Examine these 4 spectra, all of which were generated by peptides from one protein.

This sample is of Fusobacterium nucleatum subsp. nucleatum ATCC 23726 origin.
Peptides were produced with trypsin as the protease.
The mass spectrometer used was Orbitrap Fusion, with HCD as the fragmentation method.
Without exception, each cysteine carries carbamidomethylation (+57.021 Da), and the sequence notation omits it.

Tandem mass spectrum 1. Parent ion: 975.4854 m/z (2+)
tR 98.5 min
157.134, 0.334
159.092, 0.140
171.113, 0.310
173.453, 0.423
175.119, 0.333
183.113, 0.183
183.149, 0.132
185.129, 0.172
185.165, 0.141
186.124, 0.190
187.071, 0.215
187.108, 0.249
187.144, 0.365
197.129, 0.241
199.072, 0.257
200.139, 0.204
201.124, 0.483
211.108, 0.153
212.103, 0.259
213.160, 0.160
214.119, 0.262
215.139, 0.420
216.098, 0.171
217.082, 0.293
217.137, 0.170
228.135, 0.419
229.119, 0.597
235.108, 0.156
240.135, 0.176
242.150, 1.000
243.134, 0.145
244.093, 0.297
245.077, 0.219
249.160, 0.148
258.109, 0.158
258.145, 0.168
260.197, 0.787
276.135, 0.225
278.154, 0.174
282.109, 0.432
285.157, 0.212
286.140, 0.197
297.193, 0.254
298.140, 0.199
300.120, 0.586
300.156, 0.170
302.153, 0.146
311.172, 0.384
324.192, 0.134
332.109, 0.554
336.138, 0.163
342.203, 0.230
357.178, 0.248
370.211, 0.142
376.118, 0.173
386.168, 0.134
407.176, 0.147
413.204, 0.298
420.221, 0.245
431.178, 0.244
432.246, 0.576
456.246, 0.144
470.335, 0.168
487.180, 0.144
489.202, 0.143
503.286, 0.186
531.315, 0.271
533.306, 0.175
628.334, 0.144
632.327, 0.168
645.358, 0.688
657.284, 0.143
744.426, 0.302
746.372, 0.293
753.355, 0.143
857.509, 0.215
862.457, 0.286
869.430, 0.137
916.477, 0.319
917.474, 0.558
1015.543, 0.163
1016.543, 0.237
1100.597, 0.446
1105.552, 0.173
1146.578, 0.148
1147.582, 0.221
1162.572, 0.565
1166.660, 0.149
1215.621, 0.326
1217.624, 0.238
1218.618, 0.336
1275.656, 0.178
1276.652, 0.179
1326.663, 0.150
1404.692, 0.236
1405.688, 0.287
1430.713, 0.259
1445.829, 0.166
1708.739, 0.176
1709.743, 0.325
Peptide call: AIGMFSQDGGEIVNVGDIK, firm
Ions assigned: 157.134 a2+, 185.129 b2+, 242.150 b3+, 244.093 int. GGE, 260.197 y2+, 286.140 int. GDI, 300.156 int. GEI, 302.153 int. IGM, 324.192 int. EIV-H2O, 336.138 int. GMF, 342.203 int. EIV, 357.178 int. GGEI, 370.211 int. VNVG, 386.168 int. NVGD, 432.246 y4+, 456.246 int. EIVN, 531.315 y5+, 628.334 y6-NH3+, 645.358 y6+, 744.426 y7+, 857.509 y8+, 1100.597 y11+, 1215.621 y12+, 1326.663 y13-NH3+, 1430.713 y14+

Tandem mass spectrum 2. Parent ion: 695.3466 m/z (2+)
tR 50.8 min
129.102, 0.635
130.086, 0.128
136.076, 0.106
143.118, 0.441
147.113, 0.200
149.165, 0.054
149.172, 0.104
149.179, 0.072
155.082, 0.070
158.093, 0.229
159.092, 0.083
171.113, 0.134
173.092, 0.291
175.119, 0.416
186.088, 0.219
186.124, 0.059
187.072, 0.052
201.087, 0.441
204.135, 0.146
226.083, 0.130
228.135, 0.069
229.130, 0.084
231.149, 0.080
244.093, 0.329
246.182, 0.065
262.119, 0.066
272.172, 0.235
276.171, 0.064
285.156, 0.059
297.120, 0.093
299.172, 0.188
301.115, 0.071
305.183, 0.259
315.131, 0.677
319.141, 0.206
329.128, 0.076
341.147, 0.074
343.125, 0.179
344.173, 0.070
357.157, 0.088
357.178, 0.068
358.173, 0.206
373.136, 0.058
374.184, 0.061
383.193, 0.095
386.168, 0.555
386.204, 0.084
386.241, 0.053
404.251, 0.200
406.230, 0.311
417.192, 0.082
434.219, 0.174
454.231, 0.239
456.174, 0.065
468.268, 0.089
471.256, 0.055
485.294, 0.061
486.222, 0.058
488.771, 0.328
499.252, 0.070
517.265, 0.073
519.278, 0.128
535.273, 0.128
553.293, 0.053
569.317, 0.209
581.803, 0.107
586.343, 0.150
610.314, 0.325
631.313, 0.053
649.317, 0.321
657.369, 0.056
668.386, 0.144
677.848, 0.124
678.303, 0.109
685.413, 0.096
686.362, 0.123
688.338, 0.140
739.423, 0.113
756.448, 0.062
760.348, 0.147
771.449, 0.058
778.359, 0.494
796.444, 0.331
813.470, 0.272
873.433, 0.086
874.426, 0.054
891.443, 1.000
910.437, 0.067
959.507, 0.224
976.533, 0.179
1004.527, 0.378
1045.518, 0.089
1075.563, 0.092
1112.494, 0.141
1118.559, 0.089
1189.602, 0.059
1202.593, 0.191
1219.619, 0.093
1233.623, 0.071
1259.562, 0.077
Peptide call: AENAIIENETTGK, firm
Ions assigned: 129.102 y1-H2O+, 130.086 y1-NH3+, 147.113 y1+, 173.092 a2+, 186.124 y2-H2O+, 201.087 b2+, 204.135 y2+, 297.120 b3-H2O+, 299.172 int. NAI, 305.183 y3+, 315.131 b3+, 357.178 int. IEN, 358.173 a4+, 373.136 int. ENE, 386.168 b4+, 406.230 y4+, 471.256 a5+, 486.222 int. IENE, 499.252 b5+, 517.265 y5-H2O+, 535.273 y5+, 649.317 y6+, 760.348 y7-H2O+, 778.359 y7+, 873.433 y8-H2O+, 891.443 y8+, 1004.527 y9+, 1075.563 y10+, 1189.602 y11+
Apparently also in the isolation window: GIGGEYGAVTGRPR (2+, m/z 695.37): 171.113 b2+, 175.119 y1+, 228.135 b3+, 272.172 y2+, 285.156 b4+, 485.294 y4+, 586.343 y5+, 685.413 y6+, 756.448 y7+, 813.470 y8+, 976.533 y9+, 1118.559 b12+, 1219.619 y12+

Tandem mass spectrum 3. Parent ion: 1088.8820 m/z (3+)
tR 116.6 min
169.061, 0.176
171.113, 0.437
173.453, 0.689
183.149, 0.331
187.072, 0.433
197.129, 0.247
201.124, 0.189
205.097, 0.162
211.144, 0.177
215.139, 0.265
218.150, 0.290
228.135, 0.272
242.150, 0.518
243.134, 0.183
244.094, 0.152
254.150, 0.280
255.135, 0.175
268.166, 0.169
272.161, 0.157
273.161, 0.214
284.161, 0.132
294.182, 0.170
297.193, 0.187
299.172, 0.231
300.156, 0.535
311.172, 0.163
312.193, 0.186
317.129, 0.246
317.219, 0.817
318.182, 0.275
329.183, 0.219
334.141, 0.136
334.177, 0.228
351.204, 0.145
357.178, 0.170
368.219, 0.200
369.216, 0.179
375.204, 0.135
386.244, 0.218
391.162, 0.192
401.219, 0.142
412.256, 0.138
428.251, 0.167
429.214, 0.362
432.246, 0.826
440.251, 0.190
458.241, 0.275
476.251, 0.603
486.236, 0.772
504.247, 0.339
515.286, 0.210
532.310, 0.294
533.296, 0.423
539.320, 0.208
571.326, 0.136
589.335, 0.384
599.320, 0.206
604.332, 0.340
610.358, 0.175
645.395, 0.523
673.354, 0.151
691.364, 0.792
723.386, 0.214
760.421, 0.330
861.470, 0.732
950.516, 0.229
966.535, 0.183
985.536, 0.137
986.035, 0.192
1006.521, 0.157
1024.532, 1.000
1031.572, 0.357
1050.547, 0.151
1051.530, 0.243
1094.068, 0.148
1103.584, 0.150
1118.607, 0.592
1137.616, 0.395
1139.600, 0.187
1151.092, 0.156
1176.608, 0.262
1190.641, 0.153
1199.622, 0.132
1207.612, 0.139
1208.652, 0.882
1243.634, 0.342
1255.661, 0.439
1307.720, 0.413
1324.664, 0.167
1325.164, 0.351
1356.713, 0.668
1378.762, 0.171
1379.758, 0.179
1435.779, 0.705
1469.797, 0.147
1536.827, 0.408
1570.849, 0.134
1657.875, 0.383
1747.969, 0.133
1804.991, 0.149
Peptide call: EGIFGIYANNSEAGAISTITHSGTIDLSQVAK, firm
Ions assigned: 169.061 b2-H2O+, 187.072 b2+, 201.124 y2-NH3+, 218.150 y2+, 242.150 int. GAI, 272.161 a3+, 299.172 int. QVA, 300.156 b3+, 311.172 int. LSQ-H2O, 317.219 y3+, 318.182 int. GIF, 329.183 int. LSQ, 334.177 int. GIY, 375.204 int. GIFG, 428.251 y4-NH3+, 429.214 b4-H2O+, 476.251 a5+, 486.236 b5-H2O+, 504.247 b5+, 515.286 y5-NH3+, 532.310 y5+, 599.320 b6-H2O+, 645.395 y6+, 760.421 y7+, 985.536 y20++, 986.035 y20++ iso1, 1031.572 y10+, 1118.607 y11+, 1207.612 y24++, 1255.661 y12+, 1324.664 y26++, 1325.164 y26++ iso1, 1356.713 y13+, 1469.797 y14+, 1570.849 y15+, 1657.875 y16+

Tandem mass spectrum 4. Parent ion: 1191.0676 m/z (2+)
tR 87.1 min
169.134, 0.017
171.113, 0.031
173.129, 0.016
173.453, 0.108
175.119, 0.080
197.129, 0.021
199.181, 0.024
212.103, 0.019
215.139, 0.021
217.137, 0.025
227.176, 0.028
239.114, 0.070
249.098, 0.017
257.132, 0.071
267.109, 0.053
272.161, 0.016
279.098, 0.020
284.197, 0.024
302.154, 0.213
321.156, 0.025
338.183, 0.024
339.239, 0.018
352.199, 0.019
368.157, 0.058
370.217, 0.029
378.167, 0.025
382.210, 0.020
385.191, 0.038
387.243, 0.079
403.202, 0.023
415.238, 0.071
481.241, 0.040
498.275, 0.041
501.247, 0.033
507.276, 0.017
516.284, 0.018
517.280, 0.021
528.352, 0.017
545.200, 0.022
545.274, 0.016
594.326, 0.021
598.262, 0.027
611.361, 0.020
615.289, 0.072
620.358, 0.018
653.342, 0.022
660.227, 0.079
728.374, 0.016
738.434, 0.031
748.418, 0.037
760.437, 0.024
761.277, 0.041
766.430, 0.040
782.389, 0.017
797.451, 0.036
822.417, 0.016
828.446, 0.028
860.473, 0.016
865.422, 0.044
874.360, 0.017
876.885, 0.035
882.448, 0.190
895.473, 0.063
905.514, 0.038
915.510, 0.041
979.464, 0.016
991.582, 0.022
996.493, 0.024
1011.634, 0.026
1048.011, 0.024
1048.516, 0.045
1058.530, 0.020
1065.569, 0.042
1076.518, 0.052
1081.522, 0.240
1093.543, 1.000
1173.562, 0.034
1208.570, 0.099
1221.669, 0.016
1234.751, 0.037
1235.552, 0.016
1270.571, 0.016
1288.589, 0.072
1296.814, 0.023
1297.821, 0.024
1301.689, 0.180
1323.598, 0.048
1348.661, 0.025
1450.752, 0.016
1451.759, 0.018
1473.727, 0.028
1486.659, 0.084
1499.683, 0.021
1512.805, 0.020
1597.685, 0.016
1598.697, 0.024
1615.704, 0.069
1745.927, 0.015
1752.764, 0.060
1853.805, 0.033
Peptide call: IGMILTHEYDDPNPGINYYR, firm
Ions assigned: 171.113 b2+, 175.119 y1+, 197.129 int. LT-H2O, 199.181 int. IL-CO, 212.103 int. PN, 215.139 int. LT, 227.176 int. IL, 239.114 int. TH, 249.098 int. HE-H2O, 267.109 int. HE, 279.098 int. YD, 302.154 b3+, 321.156 y2-NH3+, 338.183 y2+, 352.199 int. LTH, 368.157 int. THE, 382.210 int. NPGI, 387.243 a4+, 415.238 b4+, 481.241 int. LTHE, 501.247 y3+, 545.200 int. HEYD, 545.274 int. PGINY, 598.262 y4-NH3+, 611.361 b6-H2O+, 615.289 y4+, 728.374 y5+, 738.434 a7+, 748.418 b7-H2O+, 766.430 b7+, 865.422 y7-NH3+, 876.885 y14++, 882.448 y7+, 895.473 b8+, 979.464 y8-NH3+, 996.493 y8+, 1058.530 b9+, 1076.518 y9-NH3+, 1093.543 y9+, 1173.562 b10+, 1208.570 y10+, 1270.571 b11-H2O+, 1288.589 b11+, 1323.598 y11+, 1486.659 y12+, 1499.683 b13+, 1597.685 y13-H2O+, 1598.697 y13-H2O+ iso1, 1615.704 y13+, 1752.764 y14+, 1853.805 y15+

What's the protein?
Autotransporter domain-containing protein (HMPREF0397_1624, D5REI9).